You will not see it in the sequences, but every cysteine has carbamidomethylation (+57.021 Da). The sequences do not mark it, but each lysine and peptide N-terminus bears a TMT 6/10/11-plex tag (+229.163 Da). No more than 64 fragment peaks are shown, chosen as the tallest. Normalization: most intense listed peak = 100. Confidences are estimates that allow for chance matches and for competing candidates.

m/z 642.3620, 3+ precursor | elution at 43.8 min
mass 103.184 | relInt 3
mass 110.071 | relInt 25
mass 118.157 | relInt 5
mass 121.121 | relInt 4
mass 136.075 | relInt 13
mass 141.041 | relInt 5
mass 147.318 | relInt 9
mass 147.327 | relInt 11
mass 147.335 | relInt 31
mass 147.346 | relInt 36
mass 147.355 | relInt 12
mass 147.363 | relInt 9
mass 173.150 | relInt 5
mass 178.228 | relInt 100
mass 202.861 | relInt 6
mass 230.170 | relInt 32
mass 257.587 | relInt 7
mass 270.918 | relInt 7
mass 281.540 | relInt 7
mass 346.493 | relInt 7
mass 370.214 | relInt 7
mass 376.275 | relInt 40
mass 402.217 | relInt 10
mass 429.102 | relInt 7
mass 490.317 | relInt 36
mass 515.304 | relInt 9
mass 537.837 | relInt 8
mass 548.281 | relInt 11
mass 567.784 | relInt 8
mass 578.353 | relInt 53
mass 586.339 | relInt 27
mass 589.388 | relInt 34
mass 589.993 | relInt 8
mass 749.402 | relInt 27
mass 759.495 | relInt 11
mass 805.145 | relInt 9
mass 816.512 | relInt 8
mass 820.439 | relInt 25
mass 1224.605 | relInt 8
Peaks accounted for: 376.275 is y1 +K, 490.317 is y2 +N, 589.388 is y3 +V, 759.495 is y5 +GI, 816.512 is y6 +G, 402.217 is b2 +GN[Deamidated], 515.304 is b3 +L, 586.339 is b4 +A, 749.402 is b5 +Y, 820.439 is b6 +A, 136.075 is immonium Y, 230.170 is whole tag
Peptide matches:
  GN[Deamidated]LAYATSTGGIVNK (98%)
Modifications: deamidation on N2
Theoretical neutral mass: 1924.0671 Da
Precursor mass error: -1.5 ppm
Bond coverage: 10 of 14
Source protein: Isoaspartyl peptidase/L-asparaginase (Asrgl1, Q8VI04)
Position in protein: 201-215
Residues whose order the peaks leave open: G1-N2, T7-T9, G11-I12

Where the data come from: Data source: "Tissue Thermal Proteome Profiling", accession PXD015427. Taxon: Rattus norvegicus. Proteins were digested with trypsin. Acquisition: HCD on Q Exactive.